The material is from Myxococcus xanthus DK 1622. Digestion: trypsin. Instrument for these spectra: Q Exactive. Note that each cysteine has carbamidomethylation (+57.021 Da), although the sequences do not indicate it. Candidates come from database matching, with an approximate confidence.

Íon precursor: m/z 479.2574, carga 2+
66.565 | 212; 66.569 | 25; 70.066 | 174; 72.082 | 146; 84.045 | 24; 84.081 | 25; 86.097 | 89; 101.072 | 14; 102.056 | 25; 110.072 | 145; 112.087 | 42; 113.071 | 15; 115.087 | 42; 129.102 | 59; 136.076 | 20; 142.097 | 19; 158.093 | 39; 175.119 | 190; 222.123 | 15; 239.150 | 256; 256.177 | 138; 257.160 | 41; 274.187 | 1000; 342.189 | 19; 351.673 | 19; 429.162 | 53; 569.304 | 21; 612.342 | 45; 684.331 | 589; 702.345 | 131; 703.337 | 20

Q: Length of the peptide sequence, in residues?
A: Residues: 8.

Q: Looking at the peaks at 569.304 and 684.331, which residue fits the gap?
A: The spacing comes out at 115.027. That corresponds to aspartate (D), residue mass 115.027.

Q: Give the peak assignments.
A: 175.119 is y1 +R, 274.187 is y2 +V, 702.345 is y6, 351.673 is y6(2+), 256.177 is b2 +VR, 569.304 is b5 +PSE, 684.331 is b6 +D, 158.093 is y1-NH3, 257.160 is y2-NH3, 239.150 is b2-NH3, 429.162 is int PSED, 70.066 is P immonium, 72.082 is V immonium, 84.045 is E-H2O immonium, 102.056 is E immonium, 112.087 is R-NH3 immonium

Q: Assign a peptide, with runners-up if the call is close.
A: VRPSEDVR, 95%